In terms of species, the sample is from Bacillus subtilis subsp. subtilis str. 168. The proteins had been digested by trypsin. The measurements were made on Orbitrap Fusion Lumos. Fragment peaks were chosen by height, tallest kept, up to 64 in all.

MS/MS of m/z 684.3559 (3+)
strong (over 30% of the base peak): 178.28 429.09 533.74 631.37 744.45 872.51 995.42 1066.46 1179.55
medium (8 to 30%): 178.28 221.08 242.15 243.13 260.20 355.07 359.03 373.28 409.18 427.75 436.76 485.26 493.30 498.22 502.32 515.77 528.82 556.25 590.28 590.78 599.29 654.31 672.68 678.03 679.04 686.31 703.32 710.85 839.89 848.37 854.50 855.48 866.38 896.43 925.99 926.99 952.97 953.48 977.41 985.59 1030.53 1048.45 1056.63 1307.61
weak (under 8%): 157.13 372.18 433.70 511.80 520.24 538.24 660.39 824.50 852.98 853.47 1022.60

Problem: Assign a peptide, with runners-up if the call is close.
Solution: EAAHFFYEALQIEELIK (firm)

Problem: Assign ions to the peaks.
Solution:
242.15,int LQ
243.13,int IE
260.20,y2
372.18,int IEE
373.28,y3
409.18,b4
427.75,y7-H2O(2+)
433.70,b7(2+)
436.76,y7(2+)
485.26,int IEEL
493.30,y8(2+)
498.22,b8(2+)
502.32,y4
528.82,y9(2+)
533.74,b9(2+)
538.24,b5-H2O
556.25,b5
590.28,b10(2+)
590.78,b10(2+) 13C
631.37,y5
654.31,b11(2+)
703.32,b6
710.85,b12(2+)
744.45,y6
839.89,b14(2+)
848.37,b7-H2O
854.50,y7-H2O
855.48,y7-NH3
866.38,b7
872.51,y7
896.43,b15(2+)
925.99,y15(2+)
952.97,b16(2+)
953.48,b16(2+) 13C
977.41,b8-H2O
985.59,y8
995.42,b8
1048.45,b9-H2O
1056.63,y9
1066.46,b9
1179.55,b10
1307.61,b11

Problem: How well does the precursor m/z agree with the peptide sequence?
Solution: The theoretical m/z is 684.3543, which gives an error of +2.3 ppm.